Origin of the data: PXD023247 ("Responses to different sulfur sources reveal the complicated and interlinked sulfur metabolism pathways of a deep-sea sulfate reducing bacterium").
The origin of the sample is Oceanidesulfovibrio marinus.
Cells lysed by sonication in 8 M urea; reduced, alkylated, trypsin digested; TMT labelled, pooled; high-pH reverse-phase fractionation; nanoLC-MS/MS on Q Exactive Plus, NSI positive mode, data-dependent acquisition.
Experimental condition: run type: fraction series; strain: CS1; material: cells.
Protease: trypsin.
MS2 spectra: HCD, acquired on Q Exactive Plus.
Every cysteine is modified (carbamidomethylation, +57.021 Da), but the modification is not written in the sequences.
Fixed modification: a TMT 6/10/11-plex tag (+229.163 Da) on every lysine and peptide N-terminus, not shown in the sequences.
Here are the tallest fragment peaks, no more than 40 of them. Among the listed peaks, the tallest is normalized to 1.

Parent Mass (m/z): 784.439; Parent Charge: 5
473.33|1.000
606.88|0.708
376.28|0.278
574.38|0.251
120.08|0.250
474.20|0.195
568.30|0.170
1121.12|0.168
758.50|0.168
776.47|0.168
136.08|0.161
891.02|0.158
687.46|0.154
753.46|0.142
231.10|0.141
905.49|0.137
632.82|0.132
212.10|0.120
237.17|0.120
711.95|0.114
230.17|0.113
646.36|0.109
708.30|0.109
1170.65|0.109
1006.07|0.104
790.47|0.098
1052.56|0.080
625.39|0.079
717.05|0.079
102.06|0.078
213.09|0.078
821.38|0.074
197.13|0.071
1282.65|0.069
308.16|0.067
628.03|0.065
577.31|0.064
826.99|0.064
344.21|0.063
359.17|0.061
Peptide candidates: {"NPALVMKPIETQTETEVPNFDYAIALTPK": "99%"}
Elemental formula: C170[13C]12H292N37[15N]3O52S | Share of listed intensity explained: 80% | Bonds covered: 15 of 28 | Species: Oceanidesulfovibrio marinus | Stretches of unproven order: P2-L4, V5-K7, P8-I9, T13-E14, T15-E16, P18-I24
Assignments: 473.33 -> y2 | 606.88 -> b7++ | 376.28 -> y1 | 574.38 -> y3 | 120.08 -> imm(F) | 474.20 -> internal-PNFD | 1121.12 -> b16++ | 758.50 -> y5 | 776.47 -> b10++ | 136.08 -> imm(Y) | 891.02 -> b12++ | 687.46 -> y4 | 231.10 -> internal-ET | 212.10 -> internal-PN | 237.17 -> y2++ | 711.95 -> b9++ | 230.17 -> whole tag | 708.30 -> internal-PNFDYA | 1170.65 -> b17++ | 1006.07 -> b14++ | 625.39 -> b4 | 102.06 -> imm(E) | 213.09 -> internal-ET-H2O | 197.13 -> internal-VP | 826.99 -> b11++ | 344.21 -> b1 | 359.17 -> internal-PNF